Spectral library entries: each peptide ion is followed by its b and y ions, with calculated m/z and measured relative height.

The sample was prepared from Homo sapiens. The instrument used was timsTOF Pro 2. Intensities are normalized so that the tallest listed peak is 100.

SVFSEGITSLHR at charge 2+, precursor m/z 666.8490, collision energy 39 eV
334.176 73 b(3)
421.208 39 b(4)
425.262 77 y(3)
512.294 24 y(4)
613.342 82 y(5)
720.356 17 b(7)
726.426 30 y(6)
783.447 97 y(7)
821.404 28 b(8)
912.490 100 y(8)
999.522 93 y(9)
1146.590 45 y(10)
1158.579 38 b(11)

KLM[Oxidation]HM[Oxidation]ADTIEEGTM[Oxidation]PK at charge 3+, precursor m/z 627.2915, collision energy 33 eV
244.166 35 y(2)
372.680 100 b(6)++
389.222 47 b(3)
404.181 30 y(7)++
430.194 46 b(7)++
460.723 70 y(8)++
480.717 45 b(8)++
526.281 26 b(4)
537.260 56 b(9)++
549.270 35 y(5)
601.781 43 b(10)++
673.316 23 b(5)
678.313 42 y(6)
744.353 64 b(6)
807.355 44 y(7)
859.380 41 b(7)
876.386 35 y(15)++
920.439 24 y(8)
960.428 42 b(8)
1021.487 32 y(9)
1073.512 26 b(9)
1136.514 34 y(10)
1331.597 25 b(11)

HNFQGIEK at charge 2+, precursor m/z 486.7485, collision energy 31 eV
399.178 90 b(3)
446.261 97 y(4)
527.236 10 b(4)
574.320 53 y(5)
584.258 90 b(5)
697.342 78 b(6)
721.388 100 y(6)
826.384 58 b(7)
835.431 73 y(7)

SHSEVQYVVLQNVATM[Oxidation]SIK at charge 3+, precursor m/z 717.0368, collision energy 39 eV
225.098 30 b(2)
334.654 68 b(6)++
347.229 53 y(3)
416.185 63 b(7)++
441.173 56 b(4)
465.719 64 b(8)++
494.264 81 y(4)
504.263 35 y(9)++
515.254 80 b(9)++
540.241 72 b(5)
560.805 62 y(10)++
571.796 67 b(10)++
595.312 57 y(5)
610.339 38 y(11)++
635.825 92 b(11)++
666.349 73 y(6)
668.300 64 b(6)
742.381 16 b(13)++
765.417 15 y(7)
828.423 62 b(15)++
831.363 57 b(7)
879.460 100 y(8)
930.432 83 b(8)
945.457 27 b(17)++
1007.519 84 y(9)
1029.500 64 b(9)
1031.536 33 y(18)++
1120.603 39 y(10)
1142.584 66 b(10)
1219.672 34 y(11)
1270.643 55 b(11)
1384.686 91 b(12)

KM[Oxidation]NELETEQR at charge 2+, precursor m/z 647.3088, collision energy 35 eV
303.178 48 y(2)
533.268 53 y(4)
662.310 68 y(5)
761.350 67 b(6)
775.394 100 y(6)
862.398 38 b(7)
904.437 55 y(7)
991.440 53 b(8)
1018.480 53 y(8)
1165.515 40 y(9)

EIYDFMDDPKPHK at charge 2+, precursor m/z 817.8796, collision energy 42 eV
381.224 90 y(3)
606.372 93 y(5)
721.399 95 y(6)
836.426 100 y(7)
967.467 44 y(8)
1029.387 54 b(8)
1114.535 45 y(9)
1229.562 36 y(10)
1392.625 37 y(11)
1488.646 54 b(12)

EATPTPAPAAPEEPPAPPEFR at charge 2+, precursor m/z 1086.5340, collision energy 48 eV
500.235 53 b(5)
645.336 73 y(5)
668.325 57 b(7)
716.373 41 y(6)
813.425 61 y(7)
836.415 10 b(9)
907.452 44 b(10)
910.478 90 y(8)
1039.521 33 y(9)
1262.590 48 b(13)
1265.616 39 y(11)
1336.653 10 y(12)
1456.695 9 b(15)
1504.743 30 y(14)
1527.733 100 b(16)
1672.833 44 y(16)

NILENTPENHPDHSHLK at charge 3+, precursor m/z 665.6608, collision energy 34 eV
341.218 41 b(3)
397.256 49 y(3)
470.261 30 b(4)
542.768 54 y(9)++
584.304 25 b(5)
621.347 57 y(5)
655.815 71 y(11)++
685.352 49 b(6)
706.339 100 y(12)++
763.361 66 y(13)++
827.882 42 y(14)++
833.426 60 y(7)
884.424 100 y(15)++
1084.528 31 y(9)
1310.624 31 y(11)
1525.714 46 y(13)

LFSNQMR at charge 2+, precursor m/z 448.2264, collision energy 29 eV
434.218 53 y(3)
548.261 58 y(4)
590.293 46 b(5)
635.293 100 y(5)
782.361 39 y(6)

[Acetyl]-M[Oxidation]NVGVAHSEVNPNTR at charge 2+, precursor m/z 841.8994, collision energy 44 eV
304.096 100 b(2)
390.210 51 y(3)
403.165 13 b(3)
460.186 40 b(4)
487.262 38 y(4)
559.254 38 b(5)
601.305 47 y(5)
630.292 29 b(6)
700.374 29 y(6)
767.350 26 b(7)
829.416 43 y(7)
854.383 38 b(8)
916.448 41 y(8)
983.425 35 b(9)
1053.507 34 y(9)
1082.494 42 b(10)
1124.544 49 y(10)
1196.536 20 b(11)
1223.613 42 y(11)
1280.634 46 y(12)
1379.703 25 y(13)